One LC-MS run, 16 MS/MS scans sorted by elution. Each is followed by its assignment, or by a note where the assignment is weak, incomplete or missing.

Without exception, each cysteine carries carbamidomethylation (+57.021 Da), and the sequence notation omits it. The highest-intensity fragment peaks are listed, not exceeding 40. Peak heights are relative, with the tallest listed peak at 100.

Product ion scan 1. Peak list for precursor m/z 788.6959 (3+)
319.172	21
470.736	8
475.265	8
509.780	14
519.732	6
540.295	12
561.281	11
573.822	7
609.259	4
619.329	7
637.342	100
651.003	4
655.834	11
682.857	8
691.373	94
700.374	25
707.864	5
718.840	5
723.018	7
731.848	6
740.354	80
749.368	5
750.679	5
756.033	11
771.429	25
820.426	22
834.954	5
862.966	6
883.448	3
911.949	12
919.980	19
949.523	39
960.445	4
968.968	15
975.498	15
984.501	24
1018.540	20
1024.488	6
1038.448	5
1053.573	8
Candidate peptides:
#1 VTENGGS[Phospho]PQGIKS[Phospho]PSKPPGPNR (0.99)
Mass error: -0.6 ppm
Backbone bonds with an ion: 6 of 21
Protein: Ras-responsive element-binding protein 1 (RREB1, Q92766)
Precursor neutral mass: 2363.066 Da
Ion assignments:
540.295 y5
637.342 y6 +P
319.172 y6^2
949.523 y9 +PSK
475.265 y9^2
707.864 y13^2
820.426 y15^2 +PQ
1038.448 b20^2
1018.540 y10-H3PO4
509.780 y10-H3PO4^2
573.822 y11-H3PO4^2
771.429 y15-H3PO4^2
883.448 y17-H3PO4^2
911.949 y18-H3PO4^2
968.968 y19-H3PO4^2
756.033 precursor-H3PO4^3

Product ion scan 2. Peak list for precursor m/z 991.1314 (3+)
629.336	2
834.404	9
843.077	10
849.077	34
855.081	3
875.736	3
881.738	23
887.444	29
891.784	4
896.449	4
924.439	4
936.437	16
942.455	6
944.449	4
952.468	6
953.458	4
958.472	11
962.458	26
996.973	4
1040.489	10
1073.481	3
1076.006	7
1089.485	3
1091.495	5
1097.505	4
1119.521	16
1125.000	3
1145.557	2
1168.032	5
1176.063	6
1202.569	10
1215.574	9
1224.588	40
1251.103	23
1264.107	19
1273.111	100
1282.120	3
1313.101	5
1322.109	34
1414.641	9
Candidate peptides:
#1 AEKPPLSASS[Phospho]PQQRPPEPETGESAGTSR (0.85)
Mass error: +0.1 ppm
Backbone bonds with an ion: 7 of 27
Protein: TSC22 domain family protein 4 (TSC22D4, Q9Y3Q8)
Precursor neutral mass: 2970.372 Da
Ion assignments:
1091.495 y11
1414.641 y14 +PPE
962.458 y18^2
1089.485 y20^2 +SS[Phospho]
1125.000 y21^2 +A
1322.109 y25^2
881.738 y25^3
924.439 y26^3 +K
1073.481 y11-H2O
953.458 y18-H2O^2
996.973 y19-H3PO4^2
1040.489 y20-H3PO4^2
1076.006 y21-H3PO4^2
1119.521 y22-H3PO4^2
1176.063 y23-H3PO4^2
1224.588 y24-H3PO4^2
1273.111 y25-H3PO4^2
1313.101 y25-H2O^2
958.472 precursor-H3PO4^3

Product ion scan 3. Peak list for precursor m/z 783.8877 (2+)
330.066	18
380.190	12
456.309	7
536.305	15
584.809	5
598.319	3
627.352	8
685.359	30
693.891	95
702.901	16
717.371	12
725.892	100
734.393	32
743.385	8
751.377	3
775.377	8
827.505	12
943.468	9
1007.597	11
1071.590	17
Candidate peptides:
#1 QSLS[Phospho]PM[Oxidation]SQRPVLK (0.85)
#2 QS[Phospho]LSPM[Oxidation]SQRPVLK (0.05)
These differ only in where the modification sits.
Mass error: -1.8 ppm
Backbone bonds with an ion: 3 of 12
Protein: Protein diaphanous homolog 3 (DIAPH3, Q9NSV4)
Precursor neutral mass: 1565.761 Da
Ion assignments, taking the likeliest candidate:
456.309 y4
827.505 y7 +SQR
1071.590 y9 +PM[Oxidation]
536.305 y9^2
1007.597 y9-CH4SO
627.352 y11-H3PO4^2
775.377 precursor-NH3^2

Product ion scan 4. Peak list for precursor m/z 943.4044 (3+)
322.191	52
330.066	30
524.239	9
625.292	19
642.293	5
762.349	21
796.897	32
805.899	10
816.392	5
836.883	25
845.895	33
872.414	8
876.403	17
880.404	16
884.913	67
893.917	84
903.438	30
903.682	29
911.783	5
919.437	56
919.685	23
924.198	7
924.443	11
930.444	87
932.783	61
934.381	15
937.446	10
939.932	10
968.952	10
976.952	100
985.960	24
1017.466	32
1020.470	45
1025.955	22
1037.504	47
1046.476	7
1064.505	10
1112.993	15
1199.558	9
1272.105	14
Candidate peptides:
#1 VDSSTNSSPSPQQSES[Phospho]LSPAHTSDFR (0.35)
#2 VDSSTNSSPS[Phospho]PQQSESLSPAHTSDFR (0.20)
#3 VDSSTNSSPSPQQS[Phospho]ESLSPAHTSDFR (0.15)
#4 VDSSTNSS[Phospho]PSPQQSESLSPAHTSDFR (0.10)
These differ only in where the modification sits.
Precursor neutral mass: 2827.191 Da
Ion assignments, taking the likeliest candidate:
322.191 y2 +FR
524.239 y4 +SD
625.292 y5 +T
762.349 y6 +H
930.444 y8 +PA
1017.466 y9 +S
1025.955 y18^2
1112.993 y20^2 +SS
1199.558 y11-H3PO4
884.913 y16-H3PO4^2
976.952 y18-H3PO4^2
1020.470 y19-H3PO4^2

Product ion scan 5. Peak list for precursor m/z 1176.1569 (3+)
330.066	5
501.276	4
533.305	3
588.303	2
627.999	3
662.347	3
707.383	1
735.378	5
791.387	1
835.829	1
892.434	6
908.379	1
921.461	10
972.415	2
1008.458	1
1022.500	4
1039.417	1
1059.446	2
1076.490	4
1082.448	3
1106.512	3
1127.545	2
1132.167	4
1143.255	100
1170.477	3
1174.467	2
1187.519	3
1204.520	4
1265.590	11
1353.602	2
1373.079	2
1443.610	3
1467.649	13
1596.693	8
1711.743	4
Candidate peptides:
#1 RSTGVSFWTQDSDENEQEQQS[Phospho]DTEEGSNKK (0.85)
#2 RSTGVSFWTQDSDENEQEQQSDT[Phospho]EEGSNKK (0.05)
These differ only in where the modification sits.
Mass error: +1.3 ppm
Backbone bonds with an ion: 13 of 29
Protein: Protein phosphatase 1 regulatory subunit 12A (PPP1R12A, O14974)
Precursor neutral mass: 3525.449 Da
Ion assignments, taking the likeliest candidate:
533.305 y5
662.347 y6 +E
791.387 y7 +E
892.434 y8 +T
1174.467 y10 +S[Phospho]D
501.276 b5
588.303 b6 +S
735.378 b7 +F
921.461 b8 +W
1022.500 b9 +T
1265.590 b11 +QD
1467.649 b13 +SD
1596.693 b14 +E
1076.490 y10-H3PO4
835.829 y14-NH3^2
1082.448 y19-H3PO4^2
707.383 a7
1170.477 precursor-NH3^3

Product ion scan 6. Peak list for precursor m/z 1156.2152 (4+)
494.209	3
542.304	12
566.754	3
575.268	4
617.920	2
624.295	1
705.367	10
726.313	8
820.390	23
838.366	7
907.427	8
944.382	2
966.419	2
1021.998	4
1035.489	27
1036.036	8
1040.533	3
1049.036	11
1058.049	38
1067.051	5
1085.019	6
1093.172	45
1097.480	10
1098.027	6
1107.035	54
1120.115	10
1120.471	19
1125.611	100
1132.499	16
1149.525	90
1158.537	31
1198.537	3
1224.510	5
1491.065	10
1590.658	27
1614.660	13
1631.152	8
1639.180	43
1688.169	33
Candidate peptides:
#1 RQSGLYDSQNPPTVNNCAQDRES[Phospho]PDGS[Phospho]YTEEQSQESEMK (0.50)
#2 RQSGLYDSQNPPTVNNCAQDRES[Phospho]PDGSYT[Phospho]EEQSQESEMK (0.20)
#3 RQSGLYDSQNPPT[Phospho]VNNCAQDRES[Phospho]PDGSYTEEQSQESEMK (0.05)
These differ only in where the modification sits.
Precursor neutral mass: 4620.832 Da
Ion assignments, taking the likeliest candidate:
838.366 y7
966.419 y8 +Q
1224.510 y10 +EE
542.304 b5
705.367 b6 +Y
820.390 b7 +D
907.427 b8 +S
1035.489 b9 +Q
1149.525 b10 +N
575.268 b10^2
1614.660 y14-H3PO4
1491.065 y25-H3PO4^2
1688.169 y29-H3PO4^2
1132.499 b10-NH3
566.754 b10-NH3^2

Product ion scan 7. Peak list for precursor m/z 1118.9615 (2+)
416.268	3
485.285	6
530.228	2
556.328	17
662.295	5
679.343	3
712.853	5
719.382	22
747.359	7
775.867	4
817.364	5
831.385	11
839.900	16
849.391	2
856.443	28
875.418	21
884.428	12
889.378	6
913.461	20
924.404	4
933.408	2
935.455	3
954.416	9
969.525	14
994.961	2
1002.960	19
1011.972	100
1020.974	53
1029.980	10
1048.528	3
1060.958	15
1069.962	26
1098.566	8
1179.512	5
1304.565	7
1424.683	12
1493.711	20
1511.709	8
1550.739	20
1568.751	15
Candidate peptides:
#1 SWAQGSS[Phospho]EQELHYAS[Phospho]LQR (0.50)
#2 SWAQGS[Phospho]SEQELHYAS[Phospho]LQR (0.40)
#3 S[Phospho]WAQGSSEQELHYAS[Phospho]LQR (0.05)
These differ only in where the modification sits.
Protein: Leukocyte-specific transcript 1 protein (LST1, O00453)
Precursor neutral mass: 2235.908 Da
Ion assignments, taking the likeliest candidate:
416.268 y3 +LQR
817.364 y6 +YAS[Phospho]
954.416 y7 +H
530.228 b5
485.285 y4-H3PO4
556.328 y5-H3PO4
719.382 y6-H3PO4
856.443 y7-H3PO4
969.525 y8-H3PO4
1098.566 y9-H3PO4
1179.512 y9-NH3
933.408 y16-H3PO4^2
1069.962 precursor-H3PO4^2

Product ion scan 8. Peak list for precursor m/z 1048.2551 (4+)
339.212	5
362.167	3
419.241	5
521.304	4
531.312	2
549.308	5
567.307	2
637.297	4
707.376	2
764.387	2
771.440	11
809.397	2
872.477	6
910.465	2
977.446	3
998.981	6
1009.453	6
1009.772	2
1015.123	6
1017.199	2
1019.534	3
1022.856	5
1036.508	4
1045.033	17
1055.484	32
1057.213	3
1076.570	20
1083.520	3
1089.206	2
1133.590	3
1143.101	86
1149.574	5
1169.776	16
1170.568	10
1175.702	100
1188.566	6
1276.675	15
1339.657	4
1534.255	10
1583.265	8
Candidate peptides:
#1 T[Phospho]VSSPIPYTPSPSSSRPIS[Phospho]PGLSYASHTVGFTPPTSLTR (0.25)
#2 T[Phospho]VSSPIPYTPS[Phospho]PSSSRPISPGLSYASHTVGFTPPTSLTR (0.25)
#3 T[Phospho]VSSPIPYT[Phospho]PSPSSSRPISPGLSYASHTVGFTPPTSLTR (0.05)
#4 T[Phospho]VSSPIPYTPSPSSS[Phospho]RPISPGLSYASHTVGFTPPTSLTR (0.05)
These differ only in where the modification sits.
Precursor neutral mass: 4188.991 Da
Ion assignments, taking the likeliest candidate:
771.440 y7
872.477 y8 +T
1019.534 y9 +F
1076.570 y10 +G
1276.675 y12 +TV
707.376 y13^2 +H
1045.033 y20^2
1534.255 y29^2
1089.206 y31^3 +TP
1036.508 y20-NH3^2
567.307 b6-H3PO4

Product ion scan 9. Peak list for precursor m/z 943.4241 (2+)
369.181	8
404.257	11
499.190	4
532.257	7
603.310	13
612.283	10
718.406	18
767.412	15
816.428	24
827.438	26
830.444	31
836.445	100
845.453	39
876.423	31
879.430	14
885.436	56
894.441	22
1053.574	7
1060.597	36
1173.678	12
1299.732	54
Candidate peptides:
#1 SS[Phospho]PHGS[Phospho]LGSVVNSLSGLK (0.60)
#2 S[Phospho]SPHGS[Phospho]LGSVVNSLSGLK (0.25)
These differ only in where the modification sits.
Protein: DENN domain-containing protein 4C (DENND4C, Q5VZ89)
Precursor neutral mass: 1884.834 Da
Ion assignments, taking the likeliest candidate:
404.257 y4
718.406 y7 +NSL
1060.597 y11
1173.678 y12 +L
1299.732 y14-H3PO4
767.412 y16-H3PO4^2
894.441 precursor-H3PO4^2

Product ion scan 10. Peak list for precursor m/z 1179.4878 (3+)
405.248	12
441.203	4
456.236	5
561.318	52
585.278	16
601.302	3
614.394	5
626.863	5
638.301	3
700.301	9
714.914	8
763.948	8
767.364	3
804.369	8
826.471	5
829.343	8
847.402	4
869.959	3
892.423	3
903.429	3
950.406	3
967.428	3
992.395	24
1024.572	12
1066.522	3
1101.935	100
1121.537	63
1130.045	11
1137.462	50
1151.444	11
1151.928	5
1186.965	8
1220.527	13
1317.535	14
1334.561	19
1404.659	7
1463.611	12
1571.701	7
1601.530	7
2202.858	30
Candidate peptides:
#1 GEIEFEVVYVAPEVDS[Phospho]DDENVEYEDESGHR (0.90)
Mass error: -1.4 ppm
Backbone bonds with an ion: 11 of 29
Protein: Golgi-associated PDZ and coiled-coil motif-containing protein (GOPC, Q9HD26)
Precursor neutral mass: 3535.442 Da
Ion assignments:
456.236 y4
585.278 y5 +E
700.301 y6 +D
829.343 y7 +E
992.395 y8 +Y
1220.527 y10 +VE
1334.561 y11 +N
1463.611 y12 +E
1317.535 y22^2
804.369 b7
903.429 b8 +V
1066.522 b9 +Y
2202.858 b19
1101.935 y19-H3PO4^2
1137.462 y20-H3PO4^2

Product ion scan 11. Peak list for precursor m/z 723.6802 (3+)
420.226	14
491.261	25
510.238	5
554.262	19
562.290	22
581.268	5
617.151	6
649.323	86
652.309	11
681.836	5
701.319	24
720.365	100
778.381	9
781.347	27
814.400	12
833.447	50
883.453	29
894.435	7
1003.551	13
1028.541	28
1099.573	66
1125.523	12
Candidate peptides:
#1 GS[Phospho]PQSAAAELSSGLLASAAASSR (0.75)
#2 GSPQS[Phospho]AAAELSSGLLASAAASSR (0.20)
These differ only in where the modification sits.
Protein: Forkhead box protein C1 (FOXC1, Q12948)
Precursor neutral mass: 2168.019 Da
Ion assignments, taking the likeliest candidate:
420.226 y4
491.261 y5 +A
562.290 y6 +A
649.323 y7 +S
720.365 y8 +A
833.447 y9 +L
1003.551 y11 +GL
510.238 b6-H3PO4
581.268 b7-H3PO4
652.309 b8-H3PO4
781.347 b9-H3PO4
894.435 b10-H3PO4
1125.523 b13-H3PO4

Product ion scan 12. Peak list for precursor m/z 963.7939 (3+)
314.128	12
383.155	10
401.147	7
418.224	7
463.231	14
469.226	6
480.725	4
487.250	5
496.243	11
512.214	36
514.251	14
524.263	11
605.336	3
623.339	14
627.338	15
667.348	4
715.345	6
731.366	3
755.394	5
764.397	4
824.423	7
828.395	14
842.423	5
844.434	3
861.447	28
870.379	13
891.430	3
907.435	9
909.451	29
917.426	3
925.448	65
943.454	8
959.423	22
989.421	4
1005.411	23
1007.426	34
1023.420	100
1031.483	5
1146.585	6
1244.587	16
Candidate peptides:
#1 EAEALLQSMGLTPESPIVPPPM[Oxidation]S[Phospho]PSSK (0.80)
Precursor neutral mass: 2888.360 Da
Ion assignments:
418.224 y4
1023.420 y9
512.214 y9^2
514.251 b5
627.338 b6 +L
755.394 b7 +Q
842.423 b8 +S
487.250 y5-H3PO4
828.395 y8-H3PO4
925.448 y9-H3PO4
959.423 y9-CH4SO
1005.411 y9-H2O
463.231 y9-H3PO4^2
383.155 b4-H2O
496.243 b5-H2O
824.423 b8-H2O
623.339 int. PESPIV

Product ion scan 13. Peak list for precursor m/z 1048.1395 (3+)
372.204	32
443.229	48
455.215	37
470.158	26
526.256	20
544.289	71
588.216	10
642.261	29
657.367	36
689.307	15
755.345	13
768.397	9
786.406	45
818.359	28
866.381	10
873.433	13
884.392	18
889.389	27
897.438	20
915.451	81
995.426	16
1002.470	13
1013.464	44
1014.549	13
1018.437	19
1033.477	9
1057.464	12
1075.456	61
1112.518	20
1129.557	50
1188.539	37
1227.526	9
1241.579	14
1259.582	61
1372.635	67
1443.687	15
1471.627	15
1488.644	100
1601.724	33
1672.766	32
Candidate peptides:
#1 AIPELDAYEAEGLALDDEDVEELTAS[Phospho]QR (0.95)
#2 AIPELDAYEAEGLALDDEDVEELT[Phospho]ASQR (0.05)
These differ only in where the modification sits.
Mass error: +1.7 ppm
Backbone bonds with an ion: 9 of 27
Protein: DNA replication licensing factor MCM2 (MCM2, P49736)
Precursor neutral mass: 3141.397 Da
Ion assignments, taking the likeliest candidate:
642.261 y5
755.345 y6 +L
884.392 y7 +E
1112.518 y9 +VE
1227.526 y10 +D
873.433 b8
1002.470 b9 +E
1259.582 b12 +AEG
1443.687 b14 +LA
372.204 y3-H3PO4
443.229 y4-H3PO4
544.289 y5-H3PO4
657.367 y6-H3PO4
786.406 y7-H3PO4
866.381 y7-H2O
915.451 y8-H3PO4
995.426 y8-H2O
1129.557 y10-H3PO4
1488.644 y13-H3PO4
1601.724 y14-H3PO4
1672.766 y15-H3PO4
1241.579 b12-H2O
455.215 int. PELD

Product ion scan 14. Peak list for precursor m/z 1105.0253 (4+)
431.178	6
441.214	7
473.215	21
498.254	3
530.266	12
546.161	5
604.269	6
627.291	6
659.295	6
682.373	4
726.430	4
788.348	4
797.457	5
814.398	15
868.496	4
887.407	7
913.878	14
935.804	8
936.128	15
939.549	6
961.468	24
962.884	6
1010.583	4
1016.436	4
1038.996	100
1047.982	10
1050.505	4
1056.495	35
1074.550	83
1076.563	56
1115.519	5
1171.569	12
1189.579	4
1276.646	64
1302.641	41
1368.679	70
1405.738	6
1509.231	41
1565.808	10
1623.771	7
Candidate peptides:
#1 KELENAEFIPMPDS[Phospho]PSPLSAAFSESEKDTLPYEELQGLK (0.75)
#2 KELENAEFIPMPDSPS[Phospho]PLSAAFSESEKDTLPYEELQGLK (0.15)
These differ only in where the modification sits.
Protein: Serine/threonine-protein kinase Nek9 (NEK9, Q8TD19)
Precursor neutral mass: 4416.072 Da
Ion assignments, taking the likeliest candidate:
1076.563 y9
1405.738 y12 +DTL
1171.569 y21^2
1276.646 y23^2 +PL
1368.679 y25^2 +PS
1623.771 y29^2
814.398 b7
961.468 b8 +F
1074.550 b9 +I
1302.641 b11 +PM
530.266 y9-NH3^2
1509.231 y28-H3PO4^2

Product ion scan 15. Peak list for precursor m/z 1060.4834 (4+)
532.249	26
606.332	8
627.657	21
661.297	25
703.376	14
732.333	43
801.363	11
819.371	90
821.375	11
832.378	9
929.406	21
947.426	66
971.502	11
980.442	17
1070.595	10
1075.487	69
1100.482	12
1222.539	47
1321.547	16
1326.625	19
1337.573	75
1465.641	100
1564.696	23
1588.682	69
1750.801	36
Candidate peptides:
#1 GPLPS[Phospho]PTAGLEESSGQGPSS[Phospho]PVALLGQVQDFQQSAECQPK (0.40)
#2 GPLPS[Phospho]PTAGLEESSGQGPS[Phospho]SPVALLGQVQDFQQSAECQPK (0.10)
#3 GPLPS[Phospho]PTAGLEES[Phospho]SGQGPSSPVALLGQVQDFQQSAECQPK (0.05)
#4 GPLPS[Phospho]PTAGLEESS[Phospho]GQGPSSPVALLGQVQDFQQSAECQPK (0.05)
These differ only in where the modification sits.
Precursor neutral mass: 4237.904 Da
Ion assignments, taking the likeliest candidate:
532.249 y4
661.297 y5 +E
732.333 y6 +A
819.371 y7 +S
947.426 y8 +Q
1075.487 y9 +Q
1222.539 y10 +F
1337.573 y11 +D
1465.641 y12 +Q
1564.696 y13 +V
801.363 b8
1100.482 b11 +GLE
1588.682 b16
929.406 y8-H2O
703.376 b8-H3PO4

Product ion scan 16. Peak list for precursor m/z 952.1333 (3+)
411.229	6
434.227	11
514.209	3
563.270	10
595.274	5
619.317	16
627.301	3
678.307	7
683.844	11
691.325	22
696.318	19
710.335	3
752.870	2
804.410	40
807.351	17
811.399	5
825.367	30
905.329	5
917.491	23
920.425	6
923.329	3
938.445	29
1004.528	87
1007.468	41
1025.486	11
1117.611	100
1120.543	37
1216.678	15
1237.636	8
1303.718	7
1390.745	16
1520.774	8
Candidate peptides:
#1 [Gln->pyro-Glu]-QTVVS[Phospho]DTELSIVESSVISLLQEAESK (0.85)
#2 [Gln->pyro-Glu]-QTVVSDT[Phospho]ELSIVESSVISLLQEAESK (0.05)
#3 [Gln->pyro-Glu]-QT[Phospho]VVSDTELSIVESSVISLLQEAESK (0.05)
These differ only in where the modification sits.
Mass error: -0.1 ppm
Backbone bonds with an ion: 12 of 25
Protein: WD repeat-containing protein 11 (WDR11, Q9BZH6)
Precursor neutral mass: 2853.378 Da
Ion assignments, taking the likeliest candidate:
434.227 y4
563.270 y5 +E
691.325 y6 +Q
804.410 y7 +L
917.491 y8 +L
1004.528 y9 +S
1117.611 y10 +I
1216.678 y11 +V
1303.718 y12 +S
1390.745 y13 +S
411.229 b4
923.329 b8
595.274 b6-H3PO4
696.318 b7-H3PO4
825.367 b8-H3PO4
905.329 b8-H2O
938.445 b9-H3PO4
1025.486 b10-H3PO4
1237.636 b12-H3PO4

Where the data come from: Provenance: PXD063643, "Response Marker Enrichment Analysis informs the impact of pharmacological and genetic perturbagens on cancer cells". Organism(s): Homo sapiens. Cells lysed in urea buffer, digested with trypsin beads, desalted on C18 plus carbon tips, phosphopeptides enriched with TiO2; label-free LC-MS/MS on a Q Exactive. Experimental condition: strain: P31/FUJ; material: acute myeloid leukaemia cell line cells; health: acute myeloid leukaemia; treatment: cytarabine; dose: 2 µM; time: 24 h; extract: phosphopeptide enrichment (TiO2). The protease used was trypsin. Spectra from Q Exactive.